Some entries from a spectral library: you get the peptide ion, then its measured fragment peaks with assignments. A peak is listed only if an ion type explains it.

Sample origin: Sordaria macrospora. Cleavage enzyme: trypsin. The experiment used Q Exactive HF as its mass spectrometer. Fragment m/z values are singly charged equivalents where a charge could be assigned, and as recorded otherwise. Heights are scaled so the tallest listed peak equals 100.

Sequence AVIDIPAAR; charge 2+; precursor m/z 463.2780
70.066	12	imm. P
72.081	46	imm. V
86.097	100	imm. L/I
143.118	91	a2
171.113	50	b2
175.118	14	y1
201.124	11	internal ID-CO
207.626	7	y4++
229.118	16	internal ID
240.134	3	internal PAA
264.168	3	y5++
284.197	2	b3
317.191	2	y3
328.186	3	internal VID
342.202	3	internal IDI
397.220	12	y4-NH3
399.225	11	b4
414.246	94	y4
527.330	79	y5
642.357	68	y6
755.442	58	y7
Reliability: almost certain, 99%

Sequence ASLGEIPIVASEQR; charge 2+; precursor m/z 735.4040
159.076	2	b2
173.128	2	internal SL-CO
175.119	2	y1
183.148	2	internal IP-CO
187.071	2	internal GE
201.123	1	internal SL
211.143	1	internal IP
254.150	5	b3-H2O
258.108	2	internal EQ
272.160	2	b3
300.155	9	internal LGE
303.176	3	y2
329.182	3	b4
387.186	2	internal SLGE
413.242	1	internal LGEI
430.231	3	a5
440.212	6	b5-H2O
450.251	3	y8++
458.224	10	b5
519.252	2	y4
543.313	4	a6
553.298	3	b6-H2O
571.308	2	b6
590.289	6	y5
689.361	5	y6
802.441	3	y7
899.495	100	y8
1012.578	11	y9
1141.615	3	y10
1198.640	8	y11
Reliability: almost certain, 99%

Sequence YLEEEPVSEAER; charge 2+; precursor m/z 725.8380
102.055	2	imm. E
136.076	39	imm. Y
175.119	7	y1
215.138	3	internal LE-CO
231.097	3	internal EE-CO
241.081	7	internal EE-H2O
243.134	6	internal LE
249.160	52	a2
259.092	9	internal EE
277.154	26	b2
304.162	1	y2
370.124	4	internal EEE-H2O
372.176	3	internal LEE
375.199	5	y3
388.135	6	internal EEE
388.185	1	b3-H2O
406.197	9	b3
501.215	3	internal LEEE
504.241	3	y4
507.243	2	a4
535.237	5	b4
591.273	14	y5
690.339	4	y6
770.368	2	y7-NH3
787.395	100	y7
898.433	3	y8-H2O
916.438	23	y8
1027.462	4	y9-H2O
1045.479	32	y9
1156.505	7	y10-H2O
1174.521	50	y10
1287.599	4	y11
Reliability: almost certain, 99%

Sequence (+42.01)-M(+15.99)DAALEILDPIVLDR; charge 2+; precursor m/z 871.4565
175.119	16	y1
185.128	2	internal AL
190.054	25	b1
229.118	4	internal LD
243.134	3	internal LE
258.109	5	internal DAA
290.146	3	y2
305.080	45	b2
314.171	3	internal ALE
348.121	4	a3
358.106	2	b3-H2O
376.117	79	b3
403.230	10	y3
447.154	93	b4
502.293	3	y4
560.241	30	b5
583.323	11	y10-NH3++
689.281	22	b6
712.436	100	y6
802.359	3	b7
810.435	2	y7-NH3
827.463	42	y7
940.543	48	y8
1053.633	35	y9
1182.669	42	y10
1295.756	22	y11
1366.781	12	y12
Reliability: almost certain, 99%

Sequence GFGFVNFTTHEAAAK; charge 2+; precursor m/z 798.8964
110.072	9	imm. H
120.081	62	imm. F
129.102	38	y1-H2O
130.087	16	y1-NH3
147.113	22	y1
177.102	45	a2
205.098	42	b2
218.150	16	y2
262.118	61	b3
289.188	8	y3
338.146	4	internal HEA
360.222	17	y4
361.186	5	internal FVN
381.193	44	a4
409.185	23	b4
489.269	12	y5
545.271	13	y10++
594.800	5	y11++
605.271	5	b6-NH3
626.334	17	y6
696.856	9	y13++
727.371	23	y7
828.422	38	y8
971.451	5	b9
975.489	43	y9
1072.505	17	y10-NH3
1089.536	100	y10
1188.602	36	y11
1308.597	5	b12
1392.681	11	y13
Reliability: almost certain, 99%